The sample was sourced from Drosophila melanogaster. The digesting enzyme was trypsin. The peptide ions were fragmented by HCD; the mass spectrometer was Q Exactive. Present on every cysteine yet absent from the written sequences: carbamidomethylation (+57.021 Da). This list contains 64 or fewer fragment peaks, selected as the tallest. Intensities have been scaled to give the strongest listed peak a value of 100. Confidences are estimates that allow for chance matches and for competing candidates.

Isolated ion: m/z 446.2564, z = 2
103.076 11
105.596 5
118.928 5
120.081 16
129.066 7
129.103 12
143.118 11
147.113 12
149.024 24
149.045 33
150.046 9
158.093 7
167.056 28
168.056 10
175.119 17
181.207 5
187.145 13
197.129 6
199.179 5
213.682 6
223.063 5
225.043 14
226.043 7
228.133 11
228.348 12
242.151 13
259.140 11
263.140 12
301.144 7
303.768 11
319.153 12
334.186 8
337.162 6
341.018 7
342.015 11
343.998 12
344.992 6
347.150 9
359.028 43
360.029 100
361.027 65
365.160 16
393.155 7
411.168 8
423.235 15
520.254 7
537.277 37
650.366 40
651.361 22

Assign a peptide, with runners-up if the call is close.
  AGIINFTR (prob. 98%)

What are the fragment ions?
[(120.08, "imm F"), (129.07, "b2"), (158.09, "y1-NH3"), (175.12, "y1"), (242.15, "b3"), (259.14, "y2-NH3"), (423.24, "y3"), (520.25, "y4-NH3"), (537.28, "y4"), (650.37, "y5")]

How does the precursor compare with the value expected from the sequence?
Calculated m/z: 446.2560; error: +0.9 ppm.

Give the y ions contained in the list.
y1, y3, y4 and y5.

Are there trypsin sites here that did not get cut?
Count: 0.

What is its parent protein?
Fat body protein 2 (Pdh, Q9VV42), residues 172 to 179.